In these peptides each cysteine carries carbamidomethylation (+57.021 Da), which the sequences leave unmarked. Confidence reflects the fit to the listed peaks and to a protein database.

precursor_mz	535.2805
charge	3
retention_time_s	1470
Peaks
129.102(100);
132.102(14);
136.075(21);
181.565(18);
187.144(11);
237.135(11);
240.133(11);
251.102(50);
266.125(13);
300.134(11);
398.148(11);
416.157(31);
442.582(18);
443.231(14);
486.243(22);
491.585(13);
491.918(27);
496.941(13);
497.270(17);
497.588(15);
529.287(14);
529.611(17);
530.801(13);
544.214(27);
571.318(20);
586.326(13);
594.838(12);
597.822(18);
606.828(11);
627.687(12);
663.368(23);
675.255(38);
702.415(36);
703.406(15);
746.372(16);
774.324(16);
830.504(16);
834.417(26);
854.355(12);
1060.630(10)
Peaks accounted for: 132.102 -> y1, 136.075 -> imm(Y), 251.102 -> a2, 266.125 -> internal-HQ, 398.148 -> b3-18, 416.157 -> b3, 442.582 -> y12(3+), 496.941 -> y13(3+), 529.611 -> precursor-17(3+), 544.214 -> b4, 586.326 -> y11-17(2+), 594.838 -> y11(2+), 663.368 -> y12(2+), 675.255 -> b5, 702.415 -> y7, 774.324 -> b6, 830.504 -> y8, 1060.630 -> y10
Likeliest peptide: DYHQMVKGGKAEKL (near certain)
Mods: none | Formula: C70H114N20O21S | Theoretical neutral mass: 1602.8188 Da | Error: +0.5 ppm | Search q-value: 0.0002 | Protein: Synaptojanin-1 (SYNJ1, O43426) | Organism: Homo sapiens | Neutral mass: 1602.820 Da | Residues the ladder does not order: G8-K13

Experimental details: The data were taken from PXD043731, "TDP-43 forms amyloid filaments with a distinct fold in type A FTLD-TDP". Sample from Homo sapiens. Digestion enzyme: chymotrypsin. Fragmentation was carried out by HCD, with Orbitrap Eclipse as the instrument.